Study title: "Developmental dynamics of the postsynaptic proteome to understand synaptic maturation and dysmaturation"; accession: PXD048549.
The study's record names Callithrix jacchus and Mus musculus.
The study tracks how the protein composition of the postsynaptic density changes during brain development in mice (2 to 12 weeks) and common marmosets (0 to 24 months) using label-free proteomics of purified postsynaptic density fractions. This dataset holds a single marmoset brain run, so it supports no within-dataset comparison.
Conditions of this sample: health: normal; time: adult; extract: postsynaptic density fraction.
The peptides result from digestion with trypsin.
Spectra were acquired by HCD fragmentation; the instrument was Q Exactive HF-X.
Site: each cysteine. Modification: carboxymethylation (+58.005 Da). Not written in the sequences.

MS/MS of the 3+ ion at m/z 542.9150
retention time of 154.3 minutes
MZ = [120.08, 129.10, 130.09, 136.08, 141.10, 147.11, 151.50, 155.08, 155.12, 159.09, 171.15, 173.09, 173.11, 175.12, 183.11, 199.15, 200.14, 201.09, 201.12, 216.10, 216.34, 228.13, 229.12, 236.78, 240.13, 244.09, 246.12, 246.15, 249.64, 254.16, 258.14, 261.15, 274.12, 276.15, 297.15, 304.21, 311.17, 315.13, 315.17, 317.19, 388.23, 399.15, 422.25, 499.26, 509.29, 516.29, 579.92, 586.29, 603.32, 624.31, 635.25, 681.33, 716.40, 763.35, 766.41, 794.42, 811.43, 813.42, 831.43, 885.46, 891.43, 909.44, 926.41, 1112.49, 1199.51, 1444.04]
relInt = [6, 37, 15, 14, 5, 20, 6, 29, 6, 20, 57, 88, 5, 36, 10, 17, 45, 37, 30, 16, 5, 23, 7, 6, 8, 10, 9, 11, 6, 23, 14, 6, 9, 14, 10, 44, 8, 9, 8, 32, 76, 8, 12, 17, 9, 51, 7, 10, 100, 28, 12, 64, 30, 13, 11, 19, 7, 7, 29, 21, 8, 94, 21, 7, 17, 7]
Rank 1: AENLSWYKDDEEK
Assignment confidence: 0.99
Calculated mass: 1625.7209 Da; Precursor mass error: +1.4 ppm; Share of listed intensity explained: 25%; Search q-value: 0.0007; Measured neutral mass: 1625.723 Da; Peptide ends: one end was not made by the enzyme; Stretches of unproven order: A1-E2, D9-E11
Marked peaks:
147.11 → y1 +K
276.15 → y2 +E
635.25 → y5 +DDE
763.35 → y6 +K
926.41 → y7 +Y
1112.49 → y8 +W
1199.51 → y9 +S
201.09 → b2 +AE
315.13 → b3 +N
129.10 → y1-H2O
130.09 → y1-NH3
258.14 → y2-H2O
173.09 → a2
297.15 → NLS-H2O internal
315.17 → NLS internal
136.08 → imm Y
159.09 → imm W